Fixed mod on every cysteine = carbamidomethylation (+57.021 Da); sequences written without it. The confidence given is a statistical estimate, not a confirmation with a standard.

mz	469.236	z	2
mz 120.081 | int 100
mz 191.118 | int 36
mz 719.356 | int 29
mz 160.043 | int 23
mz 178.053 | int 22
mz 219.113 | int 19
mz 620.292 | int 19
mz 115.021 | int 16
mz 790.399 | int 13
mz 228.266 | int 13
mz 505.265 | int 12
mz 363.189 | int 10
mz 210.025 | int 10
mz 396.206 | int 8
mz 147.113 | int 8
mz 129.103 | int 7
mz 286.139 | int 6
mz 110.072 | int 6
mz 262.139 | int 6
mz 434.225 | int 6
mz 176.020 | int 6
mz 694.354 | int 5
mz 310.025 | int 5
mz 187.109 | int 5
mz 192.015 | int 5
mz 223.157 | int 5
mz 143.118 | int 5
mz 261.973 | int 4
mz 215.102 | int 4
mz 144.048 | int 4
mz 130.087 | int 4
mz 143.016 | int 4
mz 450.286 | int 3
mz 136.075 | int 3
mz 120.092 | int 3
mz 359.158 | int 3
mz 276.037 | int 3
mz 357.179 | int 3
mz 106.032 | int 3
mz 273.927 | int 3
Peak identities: {"147.113": "y1", "262.139": "y2", "363.189": "y3", "434.225": "y4", "505.265": "y5", "620.292": "y6", "719.356": "y7", "790.399": "y8", "219.113": "b2", "129.103": "y1-H2O", "130.087": "y1-NH3", "191.118": "a2", "187.109": "int(VD-CO)", "215.102": "int(VD)", "286.139": "int(AVD)", "357.179": "int(AVDA)", "359.158": "int(DAAT)", "120.081": "imm F"}
Proposed peptides:
1. FAVDAATDK, 99%
PTMs: none | Monoisotopic mass: 936.4553 Da | Cleavages seen: 8 of 8 | Observed mass: 936.457 Da

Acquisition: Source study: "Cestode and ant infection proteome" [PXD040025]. Origin (species): Temnothorax nylanderi. Enzyme used for proteolysis: trypsin. Mass spectrometer: Q Exactive HF. Fragmentation method: HCD.